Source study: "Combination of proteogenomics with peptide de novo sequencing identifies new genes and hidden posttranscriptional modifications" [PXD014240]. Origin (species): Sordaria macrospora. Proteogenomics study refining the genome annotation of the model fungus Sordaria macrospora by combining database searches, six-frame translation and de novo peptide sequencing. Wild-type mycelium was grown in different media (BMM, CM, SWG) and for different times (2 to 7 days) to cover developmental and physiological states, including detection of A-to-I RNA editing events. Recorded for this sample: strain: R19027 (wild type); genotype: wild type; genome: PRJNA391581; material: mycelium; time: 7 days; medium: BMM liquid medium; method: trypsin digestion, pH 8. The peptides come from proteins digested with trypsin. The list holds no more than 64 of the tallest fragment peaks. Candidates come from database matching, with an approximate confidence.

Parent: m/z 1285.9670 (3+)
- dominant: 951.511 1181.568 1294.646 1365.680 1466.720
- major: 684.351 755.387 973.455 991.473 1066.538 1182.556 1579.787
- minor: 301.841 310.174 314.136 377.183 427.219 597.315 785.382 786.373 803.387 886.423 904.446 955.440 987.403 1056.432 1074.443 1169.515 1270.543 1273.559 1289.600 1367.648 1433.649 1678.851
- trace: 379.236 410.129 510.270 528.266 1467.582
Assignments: 310.174 y_2, 377.183 b_3, 427.219 int PTDL, 528.266 int PTDLT, 597.315 y_5, 684.351 y_6, 755.387 y_7, 785.382 b_7-18, 786.373 b_7-17, 803.387 b_7, 886.423 b_8-18, 904.446 b_8, 951.511 y_9, 973.455 b_9-18, 991.473 b_9, 1066.538 y_10, 1181.568 y_11, 1289.600 b_12, 1294.646 y_12, 1365.680 y_13, 1466.720 y_14
Peptide call: TFQPTDLTSPSNPNGEQYSLVLTAIDDPVASSSIYK (very likely)
PTMs: none | Calculated monoisotopic mass: 3854.8738 Da | Mass error: +1.4 ppm | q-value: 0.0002 | Species: Sordaria macrospora | Neutral mass: 3854.879 Da | Order not fixed by the main ion series: T1-Q3, P4-L7, P10-N12, P13-L22, P28-V29, S32-I34, Y35-K36